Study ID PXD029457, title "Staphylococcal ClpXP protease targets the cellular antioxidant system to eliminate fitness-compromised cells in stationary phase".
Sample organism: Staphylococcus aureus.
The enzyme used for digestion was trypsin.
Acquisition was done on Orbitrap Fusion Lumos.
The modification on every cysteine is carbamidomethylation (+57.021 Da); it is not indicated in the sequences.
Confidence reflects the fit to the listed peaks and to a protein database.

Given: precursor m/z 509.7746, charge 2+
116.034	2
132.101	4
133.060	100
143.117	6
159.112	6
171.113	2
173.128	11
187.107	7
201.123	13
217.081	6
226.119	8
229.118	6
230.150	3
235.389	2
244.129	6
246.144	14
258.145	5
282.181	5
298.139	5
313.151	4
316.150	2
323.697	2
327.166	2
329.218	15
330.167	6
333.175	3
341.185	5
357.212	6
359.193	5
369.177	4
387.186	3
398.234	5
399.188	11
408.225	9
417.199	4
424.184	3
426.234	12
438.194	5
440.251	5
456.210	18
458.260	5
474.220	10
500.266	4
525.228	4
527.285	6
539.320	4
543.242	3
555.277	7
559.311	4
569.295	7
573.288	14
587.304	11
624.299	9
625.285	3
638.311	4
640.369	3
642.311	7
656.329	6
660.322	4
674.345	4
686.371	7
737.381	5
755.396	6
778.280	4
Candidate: VSGITDLSIN
P(correct): 0.99
Runners-up: none
Modified residues: none; Formula: C43H75N11O17; Theoretical neutral mass: 1017.5342 Da; Bond coverage: 8 of 9; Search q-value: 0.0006; Cleavage: one end was not made by the enzyme
Annotation: 116.034 [y1-NH3]; 133.060 [y1]; 143.117 [int(GI-CO)]; 159.112 [a2]; 171.113 [int(GI)]; 173.128 [int(LS-CO)]; 187.107 [b2]; 201.123 [int(LS)]; 217.081 [int(TD)]; 226.119 [b3-H2O]; 229.118 [y2-NH3]; 244.129 [b3]; 246.144 [y2]; 258.145 [int(SGI)]; 316.150 [y3-NH3]; 329.218 [a4]; 330.167 [int(ITD)]; 333.175 [y3]; 357.212 [b4]; 359.193 [int(SGIT)]; 387.186 [int(GITD)]; 417.199 [int(TDLS)]; 440.251 [b5-H2O]; 458.260 [b5]; 555.277 [b6-H2O]; 573.288 [b6]; 686.371 [b7]; 755.396 [b8-H2O]